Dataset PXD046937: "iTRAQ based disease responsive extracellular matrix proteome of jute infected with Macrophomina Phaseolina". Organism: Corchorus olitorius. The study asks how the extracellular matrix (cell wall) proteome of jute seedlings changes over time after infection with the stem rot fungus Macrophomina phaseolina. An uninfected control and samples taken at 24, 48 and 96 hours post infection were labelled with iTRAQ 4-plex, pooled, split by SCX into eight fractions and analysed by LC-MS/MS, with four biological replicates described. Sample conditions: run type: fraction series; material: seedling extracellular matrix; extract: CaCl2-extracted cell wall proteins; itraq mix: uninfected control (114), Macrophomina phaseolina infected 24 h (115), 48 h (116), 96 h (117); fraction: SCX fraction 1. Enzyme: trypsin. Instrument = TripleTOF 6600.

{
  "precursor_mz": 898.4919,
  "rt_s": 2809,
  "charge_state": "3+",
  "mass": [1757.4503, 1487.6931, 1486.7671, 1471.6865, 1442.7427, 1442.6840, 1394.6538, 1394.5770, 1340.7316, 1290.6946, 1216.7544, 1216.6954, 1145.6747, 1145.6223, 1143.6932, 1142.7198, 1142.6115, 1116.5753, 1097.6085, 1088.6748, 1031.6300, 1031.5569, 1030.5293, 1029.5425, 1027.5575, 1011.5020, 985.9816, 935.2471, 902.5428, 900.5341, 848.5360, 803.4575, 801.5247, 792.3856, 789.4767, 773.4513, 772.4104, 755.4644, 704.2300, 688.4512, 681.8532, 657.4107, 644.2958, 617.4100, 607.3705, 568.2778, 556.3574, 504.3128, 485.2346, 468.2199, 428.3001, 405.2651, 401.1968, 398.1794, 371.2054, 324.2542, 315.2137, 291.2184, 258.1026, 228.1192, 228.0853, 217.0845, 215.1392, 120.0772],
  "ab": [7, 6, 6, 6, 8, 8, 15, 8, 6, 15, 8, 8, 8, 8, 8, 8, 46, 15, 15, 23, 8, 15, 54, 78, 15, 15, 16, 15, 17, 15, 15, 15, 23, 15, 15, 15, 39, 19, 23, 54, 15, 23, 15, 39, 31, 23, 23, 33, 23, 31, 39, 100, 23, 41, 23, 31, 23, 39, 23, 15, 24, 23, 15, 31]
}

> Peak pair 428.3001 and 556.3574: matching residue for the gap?
Spacing 128.0573 -> glutamine (Q), residue mass 128.0586.

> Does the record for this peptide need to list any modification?
Yes, record an iTRAQ 4-plex tag on the N-terminus and an iTRAQ 4-plex tag on K23.

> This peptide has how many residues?
Number of residues: 23.

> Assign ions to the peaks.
{"y(1) +K(+144.10)": 291.2184, "y(2) +N": 405.2651, "y(4) +LV": 617.4100, "y(5) +A": 688.4512, "y(6) +I": 801.5247, "y(10)": 1145.6747, "y(11) +A": 1216.6954, "b(2) +(+144.10)-GL": 315.2137, "b(3) +L": 428.3001, "b(4) +Q": 556.3574, "b(5) +T": 657.4107, "b(8) +DQE": 1029.5425, "b(9) +L": 1142.6115}

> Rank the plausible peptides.
  (+144.10)-GLLQTDQELFSTAGADTIALVNK(+144.10) (99%)